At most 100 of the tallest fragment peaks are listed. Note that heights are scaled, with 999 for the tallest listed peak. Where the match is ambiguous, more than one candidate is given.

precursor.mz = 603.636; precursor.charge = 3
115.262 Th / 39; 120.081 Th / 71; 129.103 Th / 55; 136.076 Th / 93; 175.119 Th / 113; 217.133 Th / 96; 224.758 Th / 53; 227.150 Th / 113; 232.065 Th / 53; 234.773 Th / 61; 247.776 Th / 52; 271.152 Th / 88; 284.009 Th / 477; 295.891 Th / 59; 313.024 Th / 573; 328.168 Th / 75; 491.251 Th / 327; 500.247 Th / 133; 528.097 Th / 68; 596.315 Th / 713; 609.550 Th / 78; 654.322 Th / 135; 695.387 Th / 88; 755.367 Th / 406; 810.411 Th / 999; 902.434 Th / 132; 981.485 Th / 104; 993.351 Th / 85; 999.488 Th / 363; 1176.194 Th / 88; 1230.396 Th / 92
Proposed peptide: RNPIDVDPFTYQSTR
Certainty: very strong
Mods: none; Molecular formula: C79H121N23O26; Explained intensity: 64%; From protein: Oxidative stress-induced growth inhibitor 1 (OSGIN1, Q9UJX0); Location: 424-438; Taxon: Homo sapiens; Neutral mass: 1807.886 Da
Peak annotations: 810.411 is b7, 596.315 is b5, 755.367 is y6, 999.488 is y8, 491.251 is y4, 654.322 is y5, 500.247 is y8^2, 902.434 is y7, 175.119 is y1, 981.485 is y8-H2O, 136.076 is imm Y, 271.152 is b2, 695.387 is b6, 120.081 is imm F

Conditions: The sample was prepared from Homo sapiens. The peptides result from digestion with trypsin. Peptide fragmentation: HCD.